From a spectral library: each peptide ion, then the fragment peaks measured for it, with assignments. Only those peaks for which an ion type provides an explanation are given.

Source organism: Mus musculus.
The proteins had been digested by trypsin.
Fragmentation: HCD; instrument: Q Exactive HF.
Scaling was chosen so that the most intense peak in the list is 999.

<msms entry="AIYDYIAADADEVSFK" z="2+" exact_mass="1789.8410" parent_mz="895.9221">
<mz_array>120.080 129.102 136.075 147.112 157.133 185.128 348.190 381.212 442.159 463.216 480.279 598.285 609.325 626.279 795.383 910.416 981.448 1052.481 1165.573 1328.637 1443.654</mz_array>
<intensity_array>354 141 999 158 710 542 226 403 307 512 220 152 192 221 227 282 356 914 398 175 100</intensity_array>
<assignment>"imm F" "y1-18" "imm Y" "y1" "a2" "b2" "b3" "y3" "int. YDY" "b4" "y4" "a5" "y5" "b5" "y7" "y8" "y9" "y10" "y11" "y12" "y13"</assignment>
</msms>
Posterior probability: 99%